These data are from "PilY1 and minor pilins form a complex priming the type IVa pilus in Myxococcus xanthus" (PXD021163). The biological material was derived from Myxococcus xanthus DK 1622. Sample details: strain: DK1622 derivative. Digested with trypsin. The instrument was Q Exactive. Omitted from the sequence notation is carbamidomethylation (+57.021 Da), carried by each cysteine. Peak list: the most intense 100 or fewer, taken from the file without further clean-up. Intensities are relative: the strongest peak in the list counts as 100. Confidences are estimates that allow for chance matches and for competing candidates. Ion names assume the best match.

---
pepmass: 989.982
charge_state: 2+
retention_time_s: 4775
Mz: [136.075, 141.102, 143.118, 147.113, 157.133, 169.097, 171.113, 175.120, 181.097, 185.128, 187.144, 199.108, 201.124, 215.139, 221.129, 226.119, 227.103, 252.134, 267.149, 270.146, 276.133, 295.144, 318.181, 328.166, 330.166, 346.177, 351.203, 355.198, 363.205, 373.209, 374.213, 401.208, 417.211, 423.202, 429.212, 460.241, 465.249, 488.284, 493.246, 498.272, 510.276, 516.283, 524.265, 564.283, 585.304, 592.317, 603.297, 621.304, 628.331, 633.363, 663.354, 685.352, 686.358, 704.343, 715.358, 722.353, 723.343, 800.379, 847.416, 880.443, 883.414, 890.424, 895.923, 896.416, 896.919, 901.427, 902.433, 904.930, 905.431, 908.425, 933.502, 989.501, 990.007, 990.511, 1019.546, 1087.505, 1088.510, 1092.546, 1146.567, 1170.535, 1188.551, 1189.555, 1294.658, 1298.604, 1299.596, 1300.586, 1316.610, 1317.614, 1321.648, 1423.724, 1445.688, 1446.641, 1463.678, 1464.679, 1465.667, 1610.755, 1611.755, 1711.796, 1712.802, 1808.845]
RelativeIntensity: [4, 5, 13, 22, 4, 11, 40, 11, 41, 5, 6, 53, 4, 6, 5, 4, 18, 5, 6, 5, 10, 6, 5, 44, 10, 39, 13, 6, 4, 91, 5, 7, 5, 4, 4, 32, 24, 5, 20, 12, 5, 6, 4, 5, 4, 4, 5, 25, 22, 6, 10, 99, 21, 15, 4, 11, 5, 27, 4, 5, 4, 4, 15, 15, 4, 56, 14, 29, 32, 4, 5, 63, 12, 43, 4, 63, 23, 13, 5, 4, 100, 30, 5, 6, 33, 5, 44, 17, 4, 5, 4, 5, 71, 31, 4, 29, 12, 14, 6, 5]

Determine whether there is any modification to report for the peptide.
The answer is no.

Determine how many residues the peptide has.
It has 18 residues.

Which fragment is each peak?
141.10 [internal AP-CO], 143.12 [a2], 147.11 [y1], 169.10 [internal AP], 171.11 [b2], 181.10 [internal PT-H2O], 199.11 [internal PT], 226.12 [internal GPA], 227.10 [internal PE], 252.13 [internal APT-H2O], 267.15 [internal FF-CO], 270.15 [internal APT], 276.13 [internal FQ], 295.14 [internal FF], 328.17 [internal PTF-H2O], 346.18 [internal PTF], 351.20 [b4-H2O], 355.20 [y3-H2O], 373.21 [y3], 374.21 [y3 isotope], 417.21 [internal APTF], 423.20 [internal FFQ], 460.24 [y4], 488.28 [a5], 493.25 [internal PTFF], 498.27 [b5-H2O], 516.28 [b5], 621.30 [internal PTFFQ], 628.33 [y6], 663.35 [b6], 685.35 [y7], 686.36 [y7 isotope], 722.35 [internal PTFFQT], 723.34 [y13-H2O++], 800.38 [y8], 883.41 [y9-H2O], 895.92 [y16-H2O++], 901.43 [y9], 902.43 [y9 isotope], 904.93 [y16++], 905.43 [y16++ isotope], 1087.51 [y10], 1088.51 [y10 isotope], 1170.54 [y11-H2O], 1188.55 [y11], 1189.56 [y11 isotope], 1298.60 [y12-H2O], 1299.60 [y12-NH3], 1316.61 [y12], 1317.61 [y12 isotope], 1463.68 [y13], 1464.68 [y13 isotope], 1610.76 [y14], 1611.76 [y14 isotope], 1711.80 [y15], 1712.80 [y15 isotope], 1808.85 [y16]

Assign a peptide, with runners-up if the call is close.
#1 VAPTFFQTWTDGPASPEK | confident

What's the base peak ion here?
For m/z 1188.551, the assignment is y11: the last 11 residues (TWTDGPASPEK), charge 1+.

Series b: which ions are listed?
b2, b5 and b6.